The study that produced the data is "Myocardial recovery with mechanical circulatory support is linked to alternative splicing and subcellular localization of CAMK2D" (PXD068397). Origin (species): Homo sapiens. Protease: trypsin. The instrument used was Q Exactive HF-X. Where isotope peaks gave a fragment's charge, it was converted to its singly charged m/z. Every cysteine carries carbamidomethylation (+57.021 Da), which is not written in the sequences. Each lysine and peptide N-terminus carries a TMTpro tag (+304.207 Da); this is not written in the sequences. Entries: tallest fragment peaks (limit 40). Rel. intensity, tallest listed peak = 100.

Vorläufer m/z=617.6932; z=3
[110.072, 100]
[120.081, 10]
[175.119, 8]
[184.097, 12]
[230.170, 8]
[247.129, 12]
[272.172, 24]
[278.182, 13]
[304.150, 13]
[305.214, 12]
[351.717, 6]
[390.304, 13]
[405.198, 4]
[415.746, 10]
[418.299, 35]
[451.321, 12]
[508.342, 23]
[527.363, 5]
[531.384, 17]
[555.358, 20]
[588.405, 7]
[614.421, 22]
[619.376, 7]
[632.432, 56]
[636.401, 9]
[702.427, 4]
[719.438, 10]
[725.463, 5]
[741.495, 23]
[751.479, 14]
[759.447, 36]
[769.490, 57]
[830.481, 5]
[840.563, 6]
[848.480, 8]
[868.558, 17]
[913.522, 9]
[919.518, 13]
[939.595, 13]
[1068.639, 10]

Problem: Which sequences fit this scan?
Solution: ILTHVAEM(+15.99)QGK (prob. 0.99)

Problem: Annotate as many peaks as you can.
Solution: 110.072 imm H; 769.490 b4; 632.432 b3; 418.299 b1; 508.342 y2; 741.495 a4; 614.421 b3-H2O; 868.558 b5; 531.384 b2; 751.479 b4-H2O; 919.518 y6-CH4SO; 939.595 b6; 390.304 a1; 305.214 whole tag; 451.321 y1; 719.438 y4-CH4SO; 1068.639 b7; 636.401 y3; 848.480 y5-CH4SO; 619.376 y3-NH3; 840.563 a5

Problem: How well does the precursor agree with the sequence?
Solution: A theoretical m/z of 617.6933 puts the error at -0.2 ppm.

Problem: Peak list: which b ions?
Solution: b1, b2, b3, b4, b5, b6 and b7.

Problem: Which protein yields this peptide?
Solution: SUN domain-containing protein 2 (SUN2, Q9UH99), residues 492 to 502.